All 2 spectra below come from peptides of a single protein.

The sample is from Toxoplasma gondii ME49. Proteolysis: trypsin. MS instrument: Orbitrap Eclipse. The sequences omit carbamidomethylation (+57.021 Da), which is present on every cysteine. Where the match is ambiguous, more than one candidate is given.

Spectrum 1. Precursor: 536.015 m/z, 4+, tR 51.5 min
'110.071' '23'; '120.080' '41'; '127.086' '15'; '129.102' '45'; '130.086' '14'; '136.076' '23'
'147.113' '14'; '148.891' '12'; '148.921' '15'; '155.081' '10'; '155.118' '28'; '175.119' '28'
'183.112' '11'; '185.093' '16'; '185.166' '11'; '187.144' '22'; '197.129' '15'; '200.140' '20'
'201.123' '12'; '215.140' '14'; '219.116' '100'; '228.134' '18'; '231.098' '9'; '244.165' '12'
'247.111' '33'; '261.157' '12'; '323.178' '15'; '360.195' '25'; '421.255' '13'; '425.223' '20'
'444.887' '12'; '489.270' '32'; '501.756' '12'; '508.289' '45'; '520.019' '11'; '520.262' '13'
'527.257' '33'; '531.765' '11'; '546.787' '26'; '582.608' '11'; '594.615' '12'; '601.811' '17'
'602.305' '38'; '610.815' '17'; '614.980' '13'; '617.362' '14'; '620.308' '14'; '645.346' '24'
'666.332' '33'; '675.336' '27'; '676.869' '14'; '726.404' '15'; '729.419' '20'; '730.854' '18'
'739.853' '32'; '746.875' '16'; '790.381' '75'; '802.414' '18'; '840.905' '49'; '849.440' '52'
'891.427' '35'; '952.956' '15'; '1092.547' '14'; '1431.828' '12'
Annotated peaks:
y1	175.119
y3	421.255
y4	508.289
y5	645.346
y5^2+	323.178
y7	849.440
y7^2+	425.223
y8^2+	489.270
y9^2+	546.787
y10^2+	610.815
y11^2+	675.336
y12^2+	739.853
y13^2+	790.381
y13^3+	527.257
y14^2+	840.905
y15^2+	891.427
y15^3+	594.615
b2	247.111
b3	360.195
y10-H2O^2+	601.811
y10-NH3^2+	602.305
y11-H2O^2+	666.332
y12-H2O^2+	730.854
b2-CH4SO	183.112
a2	219.116
parent-CH4SO^4+	520.019
internal LT-CO	187.144
internal LT-H2O	197.129
internal LT	215.140
internal TE	231.098
immonium H	110.071
immonium F	120.080
Matches:
1) M(ox)VLTTTEEQDKGFHSVFR (prob. 99%)

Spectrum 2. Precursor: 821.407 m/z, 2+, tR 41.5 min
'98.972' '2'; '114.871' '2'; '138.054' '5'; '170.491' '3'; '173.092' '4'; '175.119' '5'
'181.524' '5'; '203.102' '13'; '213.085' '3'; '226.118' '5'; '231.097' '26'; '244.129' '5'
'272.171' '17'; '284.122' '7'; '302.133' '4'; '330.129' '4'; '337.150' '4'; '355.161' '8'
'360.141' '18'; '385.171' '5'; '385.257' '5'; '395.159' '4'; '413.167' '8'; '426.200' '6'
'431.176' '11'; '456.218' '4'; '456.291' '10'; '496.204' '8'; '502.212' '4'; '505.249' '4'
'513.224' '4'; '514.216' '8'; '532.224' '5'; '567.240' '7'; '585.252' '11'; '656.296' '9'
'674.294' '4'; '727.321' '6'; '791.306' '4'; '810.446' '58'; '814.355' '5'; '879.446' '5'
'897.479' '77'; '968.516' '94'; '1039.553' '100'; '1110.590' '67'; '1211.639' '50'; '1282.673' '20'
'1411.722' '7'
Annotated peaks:
y1	175.119
y2	272.171
y3	385.257
y4	456.291
y7	810.446
y8	897.479
y9	968.516
y10	1039.553
y11	1110.590
y12	1211.639
y13	1282.673
y14	1411.722
b2	231.097
b3	360.141
b4	431.176
b5	532.224
b7	674.294
b2-H2O	213.085
b4-H2O	413.167
b5-H2O	514.216
b6-H2O	585.252
b7-H2O	656.296
b8-H2O	727.321
b9-H2O	814.355
a2	203.102
internal AT	173.092
internal PQ	226.118
internal ATA	244.129
internal EAT-H2O	284.122
internal EAT	302.133
internal EEA	330.129
internal PQE-H2O	337.150
internal PQE	355.161
internal PQEA	426.200
Matches:
1) TEEATAAASPQEALPR (prob. 99%)

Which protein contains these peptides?
RED family protein (TGME49_249360, A0A125YLV9).

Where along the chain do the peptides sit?
TEEATAAASPQEALPR (362-377), MVLTTTEEQDKGFHSVFR (432-449).

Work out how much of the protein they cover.
Together they cover 34 out of 586 residues (6%).